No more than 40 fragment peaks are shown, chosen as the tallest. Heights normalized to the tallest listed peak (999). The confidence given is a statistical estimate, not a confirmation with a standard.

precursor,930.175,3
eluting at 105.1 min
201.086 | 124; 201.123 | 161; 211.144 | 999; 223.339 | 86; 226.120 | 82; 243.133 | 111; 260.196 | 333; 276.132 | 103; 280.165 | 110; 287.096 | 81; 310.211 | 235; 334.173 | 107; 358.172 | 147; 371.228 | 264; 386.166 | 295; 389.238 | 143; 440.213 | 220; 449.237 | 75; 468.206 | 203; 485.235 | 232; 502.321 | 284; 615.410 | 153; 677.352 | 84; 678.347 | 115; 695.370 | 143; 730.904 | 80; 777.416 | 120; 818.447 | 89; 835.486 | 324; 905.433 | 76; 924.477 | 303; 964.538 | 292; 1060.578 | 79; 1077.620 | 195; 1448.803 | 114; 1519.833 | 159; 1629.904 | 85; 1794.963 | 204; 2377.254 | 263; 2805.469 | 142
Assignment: VTPLVGDNVVFQAENKLEGYILEIK 90%
Mods: none | Molecular formula: C128H206N30O39 | Share of listed intensity explained: 47% | From protein: Small ribosomal subunit biogenesis GTPase RsgA (rsgA, A0A0B6AKQ7) | Residues: 36-60 | Residues whose order the peaks leave open: V1-T2, P3-V10, F11-Q12, E14-K16, G19-Y20, I24-K25
Fragment ions:
ion	m/z
y2	260.196
y3	389.238
y4	502.321
y5	615.410
y7	835.486
y8	964.538
y9	1077.620
y12	1448.803
y13	1519.833
y15	1794.963
b2	201.123
y3-H2O	371.228
y9-NH3	1060.578
y14-H2O	1629.904
b3-H2O	280.165
internal GDN	287.096
internal PLV	310.211
internal VGDN	386.166

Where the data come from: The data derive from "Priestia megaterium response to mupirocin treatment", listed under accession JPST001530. Organism: Priestia megaterium NBRC 15308 = ATCC 14581. Conditions of this sample: strain: NBRC 15308 (ATCC 14581). Protease: trypsin. Instrument | Q Exactive.